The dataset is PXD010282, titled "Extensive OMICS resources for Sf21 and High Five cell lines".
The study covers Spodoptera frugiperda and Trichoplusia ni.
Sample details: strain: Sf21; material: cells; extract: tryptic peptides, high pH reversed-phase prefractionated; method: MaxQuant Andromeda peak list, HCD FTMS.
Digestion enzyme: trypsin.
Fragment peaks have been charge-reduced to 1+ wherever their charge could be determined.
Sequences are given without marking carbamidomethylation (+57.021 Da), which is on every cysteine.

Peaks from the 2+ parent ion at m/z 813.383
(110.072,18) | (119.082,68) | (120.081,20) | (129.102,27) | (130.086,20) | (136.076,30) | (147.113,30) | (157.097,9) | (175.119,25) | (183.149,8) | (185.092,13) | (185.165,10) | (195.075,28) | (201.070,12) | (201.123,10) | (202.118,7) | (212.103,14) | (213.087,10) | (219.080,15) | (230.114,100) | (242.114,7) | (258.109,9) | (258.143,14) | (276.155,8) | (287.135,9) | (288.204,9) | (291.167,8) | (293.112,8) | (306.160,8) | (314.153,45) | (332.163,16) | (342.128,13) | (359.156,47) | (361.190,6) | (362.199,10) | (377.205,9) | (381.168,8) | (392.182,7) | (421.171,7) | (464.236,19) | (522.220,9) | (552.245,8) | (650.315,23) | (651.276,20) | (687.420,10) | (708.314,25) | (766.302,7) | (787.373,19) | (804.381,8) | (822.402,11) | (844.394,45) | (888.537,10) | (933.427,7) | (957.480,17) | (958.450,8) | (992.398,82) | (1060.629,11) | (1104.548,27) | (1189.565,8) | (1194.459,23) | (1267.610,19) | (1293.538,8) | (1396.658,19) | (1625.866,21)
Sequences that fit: {"TQEYFLGHWSTEK": "99%"}
Modified residues: none | Chemical formula: C75H104N18O23 | Monoisotopic mass: 1624.7522 Da | Matched intensity: 53% | Stretches of unproven order: T1-Q2
Fragment matches:
(110.072,18) <H immonium> | (119.082,68) <unassigned> | (120.081,20) <F immonium> | (129.102,27) <y1-18> | (130.086,20) <y1-17> | (136.076,30) <Y immonium> | (147.113,30) <y1> | (157.097,9) <unassigned> | (175.119,25) <unassigned> | (183.149,8) <unassigned> | (185.092,13) <unassigned> | (185.165,10) <unassigned> | (195.075,28) <unassigned> | (201.070,12) <unassigned> | (201.123,10) <unassigned> | (202.118,7) <a2> | (212.103,14) <b2-18> | (213.087,10) <b2-17> | (219.080,15) <unassigned> | (230.114,100) <b2> | (242.114,7) <unassigned> | (258.109,9) <internal-QE> | (258.143,14) <y2-18> | (276.155,8) <y2> | (287.135,9) <unassigned> | (288.204,9) <unassigned> | (291.167,8) <unassigned> | (293.112,8) <internal-EY> | (306.160,8) <unassigned> | (314.153,45) <unassigned> | (332.163,16) <unassigned> | (342.128,13) <b3-17> | (359.156,47) <b3> | (361.190,6) <unassigned> | (362.199,10) <unassigned> | (377.205,9) <y3> | (381.168,8) <internal-GHW> | (392.182,7) <unassigned> | (421.171,7) <internal-QEY> | (464.236,19) <y4> | (522.220,9) <b4> | (552.245,8) <unassigned> | (650.315,23) <y5> | (651.276,20) <b5-18> | (687.420,10) <unassigned> | (708.314,25) <unassigned> | (766.302,7) <unassigned> | (787.373,19) <y6> | (804.381,8) <parent-18(2+)> | (822.402,11) <unassigned> | (844.394,45) <y7> | (888.537,10) <unassigned> | (933.427,7) <unassigned> | (957.480,17) <y8> | (958.450,8) <b8-18> | (992.398,82) <unassigned> | (1060.629,11) <unassigned> | (1104.548,27) <y9> | (1189.565,8) <unassigned> | (1194.459,23) <unassigned> | (1267.610,19) <y10> | (1293.538,8) <unassigned> | (1396.658,19) <y11> | (1625.866,21) <unassigned>